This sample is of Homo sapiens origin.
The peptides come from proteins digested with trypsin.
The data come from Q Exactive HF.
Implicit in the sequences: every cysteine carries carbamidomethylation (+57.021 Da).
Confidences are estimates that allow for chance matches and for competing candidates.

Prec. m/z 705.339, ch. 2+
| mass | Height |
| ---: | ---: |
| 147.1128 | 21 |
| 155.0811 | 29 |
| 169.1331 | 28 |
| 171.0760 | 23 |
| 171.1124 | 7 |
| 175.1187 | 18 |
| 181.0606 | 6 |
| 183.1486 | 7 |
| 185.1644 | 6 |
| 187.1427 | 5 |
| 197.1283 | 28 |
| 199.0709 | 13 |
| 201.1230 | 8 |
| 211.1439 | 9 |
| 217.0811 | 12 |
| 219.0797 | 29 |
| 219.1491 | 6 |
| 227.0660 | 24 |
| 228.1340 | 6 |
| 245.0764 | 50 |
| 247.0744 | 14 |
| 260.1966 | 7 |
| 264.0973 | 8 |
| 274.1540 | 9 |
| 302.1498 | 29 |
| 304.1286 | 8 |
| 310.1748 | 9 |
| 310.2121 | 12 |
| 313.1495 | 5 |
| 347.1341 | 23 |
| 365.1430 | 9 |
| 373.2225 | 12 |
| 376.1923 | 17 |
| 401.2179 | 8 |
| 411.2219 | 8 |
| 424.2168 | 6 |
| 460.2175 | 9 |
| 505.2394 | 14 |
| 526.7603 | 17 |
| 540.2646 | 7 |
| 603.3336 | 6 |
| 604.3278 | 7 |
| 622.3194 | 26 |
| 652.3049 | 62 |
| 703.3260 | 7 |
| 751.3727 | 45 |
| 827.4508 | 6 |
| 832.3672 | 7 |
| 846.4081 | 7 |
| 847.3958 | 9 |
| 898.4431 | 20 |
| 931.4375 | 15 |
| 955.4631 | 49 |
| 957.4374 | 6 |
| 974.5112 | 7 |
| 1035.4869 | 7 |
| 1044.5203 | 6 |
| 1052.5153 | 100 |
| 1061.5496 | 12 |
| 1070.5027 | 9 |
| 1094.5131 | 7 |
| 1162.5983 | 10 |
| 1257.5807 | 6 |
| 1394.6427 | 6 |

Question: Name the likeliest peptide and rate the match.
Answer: EDLPGFVFESNR (prob. 0.99)

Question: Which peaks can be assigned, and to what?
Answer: 175.1187 [y1], 376.1923 [y3], 505.2394 [y4], 652.3049 [y5], 751.3727 [y6], 898.4431 [y7], 955.4631 [y8], 1052.5153 [y9], 526.7603 [y9^2+], 245.0764 [b2], 1035.4869 [y9-17], 227.0660 [b2-18], 217.0811 [a2], 155.0811 [PG internal], 183.1486 [LP-28 internal], 211.1439 [LP internal], 302.1498 [PGF internal], 401.2179 [PGFV internal]

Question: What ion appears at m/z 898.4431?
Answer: m/z 898.4431 is assigned as y7, that is, the last 7 residues (FVFESNR), charge 1+.

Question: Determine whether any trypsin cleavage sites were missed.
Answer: None.

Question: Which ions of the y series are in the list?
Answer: y1, y3, y4, y5, y6, y7, y8 and y9.